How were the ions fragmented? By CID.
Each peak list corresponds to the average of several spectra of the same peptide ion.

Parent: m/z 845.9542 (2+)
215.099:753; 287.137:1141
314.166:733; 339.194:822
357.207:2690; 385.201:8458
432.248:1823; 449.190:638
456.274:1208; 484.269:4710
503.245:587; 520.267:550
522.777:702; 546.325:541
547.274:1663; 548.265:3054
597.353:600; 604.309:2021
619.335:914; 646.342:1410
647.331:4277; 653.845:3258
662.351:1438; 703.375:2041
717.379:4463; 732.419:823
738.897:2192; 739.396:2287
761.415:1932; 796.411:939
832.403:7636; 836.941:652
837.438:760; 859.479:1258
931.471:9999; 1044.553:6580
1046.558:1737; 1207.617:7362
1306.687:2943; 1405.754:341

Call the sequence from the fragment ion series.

Given a precursor m/z of 845.9542 and a charge of 2+, the neutral mass equals 1689.894 Da.

Take water plus a proton (19.018) as the start and read the y series from the C-terminus:
y(n) 432.248: +413.230 = a gap, not read here
y(n) 547.274: +115.026 = D
y(n) 646.342: +99.068 = V
y(n) 717.379: +71.037 = A
y(n) 832.403: +115.024 = D
y(n) 931.471: +99.068 = V
y(n) 1044.553: +113.082 = L/I
y(n) 1207.617: +163.064 = Y
y(n) 1306.687: +99.070 = V
y(n) 1405.754: +99.067 = V
Gap from the last y ion to MH+: 285.15 = a gap (could be E + R, or V + W, in either order)

The b-ion series, read from the N-terminus, with a start of 1.007 (one proton):
b2 215.099: +214.092 = a gap (could be D + V, in either order)
b4 385.201: +170.102 = a gap (could be A + V, or G + L/I, in either order)
b5 484.269: +99.068 = V
b6 647.331: +163.062 = Y
b8 859.479: +212.148 = a gap (could be L/I + V, in either order)

From b 215.099, y 1405.754 and the neutral mass: 71.06 = A

From these steps alone: <gap 214.092>AVVYLVDAVD<gap 413.230>. L = Leu or Ile.

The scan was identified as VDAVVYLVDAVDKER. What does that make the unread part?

214.092 = VD (calculated 214.095)
413.230 = KER (calculated 413.239)
The peptide's calculated mass is 1689.894 Da.

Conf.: 0.99
Labelled peaks: b2 at 215.099, a4 at 357.207, b4 at 385.201, y3 at 432.248, a5 at 456.274, b5 at 484.269, y9++ at 522.777, y4 at 547.274, y10++ at 604.309, a6 at 619.335, y5 at 646.342, b6 at 647.331, y11++ at 653.845, y12++ at 703.375, y6 at 717.379, y13++ at 738.897, y13++ isotope at 739.396, y14++ at 796.411, y7 at 832.403, precursor-H2O++ at 836.941, precursor-NH3++ at 837.438, b8 at 859.479, y8 at 931.471, y9 at 1044.553, y10 at 1207.617, y11 at 1306.687, y12 at 1405.754